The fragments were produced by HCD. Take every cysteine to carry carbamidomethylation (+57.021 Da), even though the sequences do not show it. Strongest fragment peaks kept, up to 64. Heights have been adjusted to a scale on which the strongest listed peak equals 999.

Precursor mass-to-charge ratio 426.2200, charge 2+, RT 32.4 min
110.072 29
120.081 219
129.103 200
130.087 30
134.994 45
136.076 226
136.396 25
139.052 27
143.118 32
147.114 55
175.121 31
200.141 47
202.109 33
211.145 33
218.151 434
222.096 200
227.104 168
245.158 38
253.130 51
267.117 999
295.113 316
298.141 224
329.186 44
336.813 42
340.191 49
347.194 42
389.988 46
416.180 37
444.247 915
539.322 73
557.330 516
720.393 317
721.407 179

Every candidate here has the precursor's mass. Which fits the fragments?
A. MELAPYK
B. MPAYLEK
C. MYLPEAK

C: MYLPEAK.

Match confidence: 90%
Fragment assignments: 129.103 is y1-H2O, 130.087 is y1-NH3, 136.076 is imm Y, 147.114 is y1, 200.141 is y2-H2O, 211.145 is int(LP), 218.151 is y2, 227.104 is int(PE), 267.117 is a2, 295.113 is b2, 298.141 is int(PEA), 329.186 is y3-H2O, 340.191 is int(LPE), 347.194 is y3, 444.247 is y4, 539.322 is y5-H2O, 557.330 is y5, 720.393 is y6